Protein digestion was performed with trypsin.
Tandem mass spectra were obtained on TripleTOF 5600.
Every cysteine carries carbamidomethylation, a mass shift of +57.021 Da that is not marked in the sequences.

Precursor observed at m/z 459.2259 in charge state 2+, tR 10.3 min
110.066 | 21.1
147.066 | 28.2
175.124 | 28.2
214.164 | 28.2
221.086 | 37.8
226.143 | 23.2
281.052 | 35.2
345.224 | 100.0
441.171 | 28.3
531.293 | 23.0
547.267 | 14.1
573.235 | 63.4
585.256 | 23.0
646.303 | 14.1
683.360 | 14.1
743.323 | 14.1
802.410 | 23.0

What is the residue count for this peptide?
Residues: 8.

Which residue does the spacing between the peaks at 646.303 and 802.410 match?
Subtraction gives 156.107, which matches the residue mass of arginine (R) (156.101).

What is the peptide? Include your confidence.
DRDADLGR
Estimated confidence: 99%

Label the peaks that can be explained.
175.12 -> y1, 221.09 -> b4-NH3^2, 345.22 -> y3, 441.17 -> b4-NH3, 531.29 -> y5, 573.24 -> b5, 646.30 -> y6, 743.32 -> b7, 802.41 -> y7

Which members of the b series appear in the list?
b5 and b7.

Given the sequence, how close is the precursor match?
That is an error of +1.1 ppm, since the calculated m/z is 459.2254.

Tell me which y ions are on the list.
y1, y3, y5, y6 and y7.

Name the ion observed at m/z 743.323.
m/z: 743.323 | Ion: b7 | Description: the first 7 residues (DRDADLG), charge 1+